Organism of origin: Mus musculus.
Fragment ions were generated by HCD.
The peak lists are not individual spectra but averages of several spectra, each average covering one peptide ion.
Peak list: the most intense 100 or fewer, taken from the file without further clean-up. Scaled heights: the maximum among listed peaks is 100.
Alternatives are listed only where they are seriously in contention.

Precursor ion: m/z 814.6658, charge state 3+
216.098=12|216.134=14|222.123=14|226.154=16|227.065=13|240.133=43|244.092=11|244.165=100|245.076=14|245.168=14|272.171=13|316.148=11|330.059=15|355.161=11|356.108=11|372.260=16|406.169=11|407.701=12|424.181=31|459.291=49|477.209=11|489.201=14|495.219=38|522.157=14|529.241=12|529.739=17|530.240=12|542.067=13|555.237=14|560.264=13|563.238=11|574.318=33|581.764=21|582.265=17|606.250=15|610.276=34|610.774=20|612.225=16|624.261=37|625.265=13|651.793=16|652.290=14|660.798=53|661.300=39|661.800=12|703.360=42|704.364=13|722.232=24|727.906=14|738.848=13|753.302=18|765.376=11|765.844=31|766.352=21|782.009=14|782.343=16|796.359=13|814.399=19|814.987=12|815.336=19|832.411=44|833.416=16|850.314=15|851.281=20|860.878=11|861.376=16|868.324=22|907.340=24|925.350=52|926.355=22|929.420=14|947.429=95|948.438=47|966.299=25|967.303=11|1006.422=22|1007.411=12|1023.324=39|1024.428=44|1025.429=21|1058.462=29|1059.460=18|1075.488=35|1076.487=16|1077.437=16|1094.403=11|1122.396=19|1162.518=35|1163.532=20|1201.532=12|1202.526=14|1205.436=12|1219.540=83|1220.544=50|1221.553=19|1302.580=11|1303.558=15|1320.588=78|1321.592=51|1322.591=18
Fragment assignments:
- y2, 244.165
- y3, 372.260
- y4, 459.291
- y5, 574.318
- y6, 703.360
- y8, 947.429
- y9, 1075.488
- y10, 1162.518
- y10^2, 581.764
- y11, 1219.540
- y11^2, 610.276
- y12, 1320.588
- y12^2, 660.798
- y14^2, 738.848
- y15^2, 796.359
- y16^2, 860.878
- b2, 240.133
- b4, 522.157
- b6, 722.232
- b7, 851.281
- b8, 966.299
- b9, 1023.324
- b10, 1122.396
- b11^2, 612.225
- y2-H2O, 226.154
- y7-H2O^2, 407.701
- y8-H2O, 929.420
- y9-NH3, 1058.462
- y9-H2O^2, 529.241
- y9-NH3^2, 529.739
- y11-H2O, 1201.532
- y12-H2O, 1302.580
- y12-NH3, 1303.558
- y12-H2O^2, 651.793
- b2-H2O, 222.123
- b4-H3PO4, 424.181
- b5-H3PO4, 495.219
- b6-H3PO4, 624.261
- b7-H3PO4, 753.302
- b8-H3PO4, 868.324
- b9-H3PO4, 925.350
- b10-H3PO4, 1024.428
- b11-H2O, 1205.436
- b11-H3PO4^2, 563.238
- a10, 1094.403
- prec-H3PO4^3, 782.009
- internal SQ, 216.098
- internal SK, 216.134
- internal ED-H2O, 227.065
- internal QD, 244.092
- internal ED, 245.076
- y2 M+1, 245.168
- y9-NH3^2 M+1, 530.240
- y10^2 M+1, 582.265
- y11^2 M+1, 610.774
- b6-H3PO4 M+1, 625.265
- y12-H2O^2 M+1, 652.290
- y12^2 M+1, 661.300
- y12^2 M+2, 661.800
- y6 M+1, 704.364
- prec-H3PO4^3 M+1, 782.343
- y16^2 M+1, 861.376
- b9-H3PO4 M+1, 926.355
- y8 M+1, 948.438
- b8 M+1, 967.303
- b10-H3PO4 M+1, 1025.429
- y9-NH3 M+1, 1059.460
- y9 M+1, 1076.487
- y10 M+1, 1163.532
- y11-H2O M+1, 1202.526
- y11 M+1, 1220.544
- y11 M+2, 1221.553
- y12 M+1, 1321.592
- y12 M+2, 1322.591
Ranked matches:
- Q[Gln->pyro-Glu]KS[Phospho]DAEEDGVTGSQDEEDSKPK, 0.99
Mods: cyclisation to pyroglutamate on Q1 and phosphorylation on S3; Monoisotopic mass: 2440.9755 Da